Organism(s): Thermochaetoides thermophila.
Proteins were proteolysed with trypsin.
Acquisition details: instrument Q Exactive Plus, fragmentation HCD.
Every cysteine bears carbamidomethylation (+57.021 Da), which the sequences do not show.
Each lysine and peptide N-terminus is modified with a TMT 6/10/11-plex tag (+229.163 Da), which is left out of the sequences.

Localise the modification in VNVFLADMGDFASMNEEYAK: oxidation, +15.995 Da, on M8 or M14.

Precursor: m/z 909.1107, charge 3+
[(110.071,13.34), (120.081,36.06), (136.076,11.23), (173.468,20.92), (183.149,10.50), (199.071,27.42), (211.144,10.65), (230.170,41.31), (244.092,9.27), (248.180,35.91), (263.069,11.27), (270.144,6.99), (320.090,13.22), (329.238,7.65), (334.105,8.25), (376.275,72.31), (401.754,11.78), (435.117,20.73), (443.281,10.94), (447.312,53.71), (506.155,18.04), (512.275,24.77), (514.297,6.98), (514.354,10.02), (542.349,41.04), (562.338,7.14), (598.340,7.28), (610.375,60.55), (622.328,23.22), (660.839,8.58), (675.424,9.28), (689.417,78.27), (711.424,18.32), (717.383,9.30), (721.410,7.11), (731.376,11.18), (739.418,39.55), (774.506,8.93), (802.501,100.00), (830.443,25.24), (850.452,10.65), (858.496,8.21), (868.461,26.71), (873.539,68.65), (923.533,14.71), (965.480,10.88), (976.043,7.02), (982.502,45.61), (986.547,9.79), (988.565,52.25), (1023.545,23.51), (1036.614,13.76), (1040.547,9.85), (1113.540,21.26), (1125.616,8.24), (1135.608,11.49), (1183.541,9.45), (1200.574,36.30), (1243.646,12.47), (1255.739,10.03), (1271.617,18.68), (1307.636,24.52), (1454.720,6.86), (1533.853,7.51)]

What is seen for y7 at 1113.540, y8 at 1200.574 and y9 at 1271.617 fits M8 and does not fit M14. site: M8 | peptide: VNVFLADM(+15.99)GDFASMNEEYAK.

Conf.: very strong
Assignments: 120.081 imm. F, 136.076 imm. Y, 230.170 tag ion, 244.092 int(NE), 263.069 int(DM(+15.99)), 320.090 int(DM(+15.99)G), 329.238 b1, 334.105 int(ADM(+15.99)), 376.275 y1, 435.117 int(DM(+15.99)GD), 443.281 b2, 447.312 y2, 514.354 a3, 542.349 b3, 610.375 y3, 689.417 b4, 721.410 y4-H2O, 739.418 y4, 774.506 a5, 802.501 b5, 850.452 y5-H2O, 868.461 y5, 873.539 b6, 965.480 y6-NH3, 982.502 y6, 988.565 b7, 1113.540 y7, 1135.608 b8, 1183.541 y8-NH3, 1200.574 y8, 1243.646 b10-CH4SO, 1271.617 y9, 1454.720 b11